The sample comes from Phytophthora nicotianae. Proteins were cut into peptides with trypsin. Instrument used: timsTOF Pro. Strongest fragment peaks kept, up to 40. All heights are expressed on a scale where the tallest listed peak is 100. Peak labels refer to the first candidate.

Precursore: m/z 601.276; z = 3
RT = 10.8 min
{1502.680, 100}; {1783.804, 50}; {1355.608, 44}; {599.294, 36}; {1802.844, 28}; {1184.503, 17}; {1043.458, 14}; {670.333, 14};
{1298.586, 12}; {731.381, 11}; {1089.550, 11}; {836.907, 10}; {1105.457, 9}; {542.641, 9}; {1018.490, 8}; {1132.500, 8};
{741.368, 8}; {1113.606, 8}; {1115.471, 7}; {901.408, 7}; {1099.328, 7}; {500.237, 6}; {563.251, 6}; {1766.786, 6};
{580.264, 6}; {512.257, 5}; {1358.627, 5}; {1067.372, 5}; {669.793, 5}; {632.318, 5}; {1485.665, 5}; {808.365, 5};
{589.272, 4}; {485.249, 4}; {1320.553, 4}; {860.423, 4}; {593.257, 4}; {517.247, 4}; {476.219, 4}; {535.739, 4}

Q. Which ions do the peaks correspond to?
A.
m/z 512.257: y4
m/z 599.294: y5
m/z 669.793: y13-NH3^2
m/z 670.333: y6
m/z 741.368: y7
m/z 836.907: y16^2
m/z 1043.458: b10-H2O
m/z 1115.471: b11-NH3
m/z 1132.500: b11
m/z 1298.586: y12
m/z 1355.608: y13
m/z 1485.665: y14-NH3
m/z 1502.680: y14

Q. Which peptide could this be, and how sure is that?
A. EGLFGDRDGNAASAEHR (confident, 99%)

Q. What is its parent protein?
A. Vesicle transport v-SNARE 12 (AM587_10014531, A0A0W8BN48), residues 126 to 142; the same sequence is also encoded elsewhere (other genes: 1).

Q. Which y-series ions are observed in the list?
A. y4, y5, y6, y7, y12, y13, y14 and y16.

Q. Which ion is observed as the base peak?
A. The ion observed at m/z 1502.680 is y14. It represents the last 14 residues (FGDRDGNAASAEHR), charge 1+.